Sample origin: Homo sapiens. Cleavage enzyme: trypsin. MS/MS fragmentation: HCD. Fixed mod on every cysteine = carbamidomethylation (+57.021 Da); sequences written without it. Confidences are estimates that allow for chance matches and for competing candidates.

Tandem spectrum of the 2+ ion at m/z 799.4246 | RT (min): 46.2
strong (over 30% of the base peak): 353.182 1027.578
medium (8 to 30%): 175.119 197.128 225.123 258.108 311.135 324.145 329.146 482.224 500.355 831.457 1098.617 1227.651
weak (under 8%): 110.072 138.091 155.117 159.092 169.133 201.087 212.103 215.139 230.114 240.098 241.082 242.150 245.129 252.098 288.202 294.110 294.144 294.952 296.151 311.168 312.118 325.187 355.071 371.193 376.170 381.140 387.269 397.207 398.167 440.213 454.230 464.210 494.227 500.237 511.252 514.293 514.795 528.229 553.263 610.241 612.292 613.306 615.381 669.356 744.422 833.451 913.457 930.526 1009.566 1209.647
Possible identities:
- (ac)-SIQEAPVSEDLVIR - probable
- (ac)-SQIEAPVSEDLVIR - outside chance
Elemental formula: C69H116N18O25 | Calculated mass: 1596.8359 Da | Precursor mass error: -0.8 ppm | Protein: Torsin-1A-interacting protein 1 (TOR1AIP1, Q5JTV8) | Residues: 179-192 | Order not fixed by the main ion series: S1-Q3
Ion assignments, assuming the first:
mz,ion
175.12,y1
288.20,y2
387.27,y3
500.36,y4
615.38,y5
744.42,y6
831.46,y7
930.53,y8
1027.58,y9
514.29,y9++
1098.62,y10
1227.65,y11
371.19,b3
500.24,b4
1009.57,y9-H2O
1209.65,y11-H2O
669.36,y12-H2O++
225.12,b2-H2O
353.18,b3-H2O
482.22,b4-H2O
553.26,b5-H2O
215.14,a2
169.13,internal PV-CO
197.13,internal PV
201.09,internal EA
230.11,internal QE-CO
240.10,internal QE-H2O
242.15,internal IQ
258.11,internal QE
311.14,internal QEA-H2O
329.15,internal QEA
397.21,internal EAPV
528.23,internal PVSED
514.80,y9++ isotope